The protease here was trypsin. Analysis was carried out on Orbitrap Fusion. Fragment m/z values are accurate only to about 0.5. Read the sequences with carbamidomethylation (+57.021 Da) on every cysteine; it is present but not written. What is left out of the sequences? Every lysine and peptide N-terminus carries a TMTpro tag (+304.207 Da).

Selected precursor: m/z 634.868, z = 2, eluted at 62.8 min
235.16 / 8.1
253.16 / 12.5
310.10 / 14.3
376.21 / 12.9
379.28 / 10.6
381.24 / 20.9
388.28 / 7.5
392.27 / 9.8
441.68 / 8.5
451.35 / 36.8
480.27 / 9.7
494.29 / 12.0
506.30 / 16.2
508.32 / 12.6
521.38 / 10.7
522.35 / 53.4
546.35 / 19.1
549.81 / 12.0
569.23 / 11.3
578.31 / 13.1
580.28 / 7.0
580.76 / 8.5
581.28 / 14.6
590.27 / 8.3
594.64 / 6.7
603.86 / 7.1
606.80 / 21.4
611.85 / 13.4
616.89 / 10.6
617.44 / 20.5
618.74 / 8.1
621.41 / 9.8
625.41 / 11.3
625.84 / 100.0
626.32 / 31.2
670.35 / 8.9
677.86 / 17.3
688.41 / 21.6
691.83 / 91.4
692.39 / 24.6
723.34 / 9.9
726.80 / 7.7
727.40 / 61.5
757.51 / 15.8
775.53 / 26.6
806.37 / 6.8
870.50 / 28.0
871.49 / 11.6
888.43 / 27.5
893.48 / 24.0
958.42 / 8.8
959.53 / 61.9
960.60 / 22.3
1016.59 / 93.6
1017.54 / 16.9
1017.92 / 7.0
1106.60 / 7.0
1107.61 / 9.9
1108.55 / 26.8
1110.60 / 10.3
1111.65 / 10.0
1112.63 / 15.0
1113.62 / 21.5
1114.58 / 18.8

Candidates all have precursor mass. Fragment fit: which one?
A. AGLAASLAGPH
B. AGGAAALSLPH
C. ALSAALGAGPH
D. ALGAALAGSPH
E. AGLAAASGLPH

The answer is AGLAASLAGPH, option A.

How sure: 99%
Identified fragments:
| m/z | ion |
|---|---|
| 625.84 | prec-H2O 2+ |
| 1016.59 | b9 |
| 959.53 | b8 |
| 870.50 | b7-H2O |
| 888.43 | b7 |
| 775.53 | b6 |
| 893.48 | y10 |
| 960.60 | b8 13C |
| 688.41 | b5 |
| 1113.62 | b10 |
| 381.24 | y4 |
| 617.44 | b4 |
| 546.35 | b3 |
| 1114.58 | b10 13C |
| 1017.54 | b9 13C |
| 757.51 | b6-H2O |
| 581.28 | y6 |
| 310.10 | y3 |
| 376.21 | b1 |
| 253.16 | y2 |
| 494.29 | y5 |
| 871.49 | b7-H2O 13C |
| 723.34 | y8 |
| 670.35 | b5-H2O |
| 235.16 | y2-H2O |